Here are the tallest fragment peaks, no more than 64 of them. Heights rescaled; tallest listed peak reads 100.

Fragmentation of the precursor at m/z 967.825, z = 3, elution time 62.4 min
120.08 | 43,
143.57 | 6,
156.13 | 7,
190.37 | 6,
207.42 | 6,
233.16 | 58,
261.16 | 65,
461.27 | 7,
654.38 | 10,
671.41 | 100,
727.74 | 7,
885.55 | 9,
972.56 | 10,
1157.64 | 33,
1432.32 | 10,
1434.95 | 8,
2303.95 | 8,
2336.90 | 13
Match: FLVEDYDASSKNDFIGQSTIPLNSLK (toss-up)
Observed mass: 2900.453 Da
Marked peaks: 120.08 = Imm-F, 233.16 = a2, 261.16 = b2, 461.27 = y4, 654.38 = y6-NH3, 671.41 = y6, 885.55 = y8, 972.56 = y9, 1157.64 = y11

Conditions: Material from Homo sapiens was analysed. Conditions of this sample: run type: fraction series; material: kidney cortex biopsy, pooled; fraction: gel slice 09. Proteolytic enzyme: trypsin. The mass spectrometer was Q Exactive HF.